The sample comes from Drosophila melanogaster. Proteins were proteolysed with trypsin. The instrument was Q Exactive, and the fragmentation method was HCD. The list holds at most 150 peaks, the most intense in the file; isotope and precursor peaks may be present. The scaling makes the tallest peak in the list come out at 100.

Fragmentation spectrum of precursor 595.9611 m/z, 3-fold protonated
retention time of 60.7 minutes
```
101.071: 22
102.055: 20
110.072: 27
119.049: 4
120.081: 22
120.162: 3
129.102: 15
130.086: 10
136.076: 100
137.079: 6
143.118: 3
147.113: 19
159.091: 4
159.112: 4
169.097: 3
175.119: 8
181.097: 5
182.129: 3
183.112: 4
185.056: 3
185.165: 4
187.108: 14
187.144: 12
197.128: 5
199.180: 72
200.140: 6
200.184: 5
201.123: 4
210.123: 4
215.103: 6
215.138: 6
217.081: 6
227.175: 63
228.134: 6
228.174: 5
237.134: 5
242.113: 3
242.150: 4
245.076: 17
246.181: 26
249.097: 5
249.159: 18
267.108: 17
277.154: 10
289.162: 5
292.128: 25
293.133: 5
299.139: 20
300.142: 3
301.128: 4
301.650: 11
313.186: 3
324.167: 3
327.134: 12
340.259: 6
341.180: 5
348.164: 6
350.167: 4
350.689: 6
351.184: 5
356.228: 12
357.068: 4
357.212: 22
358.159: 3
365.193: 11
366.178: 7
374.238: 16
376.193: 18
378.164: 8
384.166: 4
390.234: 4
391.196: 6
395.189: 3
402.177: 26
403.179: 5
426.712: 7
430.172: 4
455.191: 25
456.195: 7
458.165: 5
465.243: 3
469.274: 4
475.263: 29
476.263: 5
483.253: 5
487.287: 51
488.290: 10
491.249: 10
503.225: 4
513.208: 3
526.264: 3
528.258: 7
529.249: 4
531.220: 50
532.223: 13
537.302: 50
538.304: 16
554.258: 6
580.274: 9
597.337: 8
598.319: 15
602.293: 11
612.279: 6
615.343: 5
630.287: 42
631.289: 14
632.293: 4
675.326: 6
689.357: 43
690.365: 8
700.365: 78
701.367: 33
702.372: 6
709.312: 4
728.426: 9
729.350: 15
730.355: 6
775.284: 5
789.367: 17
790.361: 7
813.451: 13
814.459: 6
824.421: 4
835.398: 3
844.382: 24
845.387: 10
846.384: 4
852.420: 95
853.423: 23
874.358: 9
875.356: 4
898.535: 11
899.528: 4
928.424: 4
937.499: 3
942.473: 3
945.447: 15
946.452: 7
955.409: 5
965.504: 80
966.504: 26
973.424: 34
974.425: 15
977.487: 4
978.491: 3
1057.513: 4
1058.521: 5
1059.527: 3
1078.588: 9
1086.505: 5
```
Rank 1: TYHEVVDEIYYQVK (confident)
Calculated mass: 1784.8621 Da; Error: -0.4 ppm; Share of listed intensity explained: 44%; Backbone bonds with an ion: 11 of 13; Neutral mass: 1784.861 Da
Matched peaks:
ion	m/z
immonium Q	101.071
immonium E	102.055
immonium H	110.072
y1-H2O	129.102
y1-NH3	130.086
immonium Y	136.076
immonium Y iso1	137.079
y1	147.113
y2	246.181
int. HEV-H2O	348.164
y5^2	350.689
y3-H2O	356.228
y3-NH3	357.212
int. DEI	358.159
int. HEV	366.178
y3	374.238
b3-H2O	384.166
int. YQV	391.196
b3	402.177
b3 iso1	403.179
int. YHE	430.172
int. YYQ	455.191
int. YYQ iso1	456.195
int. HEVV	465.243
a4	503.225
b4-H2O	513.208
b4	531.220
b4 iso1	532.223
y4	537.302
y4 iso1	538.304
int. YYQV	554.258
a5	602.293
b5-H2O	612.279
b5	630.287
b5 iso1	631.289
b5 iso2	632.293
y5	700.365
y5 iso1	701.367
y5 iso2	702.372
b6	729.350
b6 iso1	730.355
y6	813.451
y6 iso1	814.459
b7	844.382
b7 iso1	845.387
b7 iso2	846.384
b8-H2O	955.409
b8	973.424
b8 iso1	974.425
y8	1057.513
a9	1058.521
a9 iso1	1059.527
b9	1086.505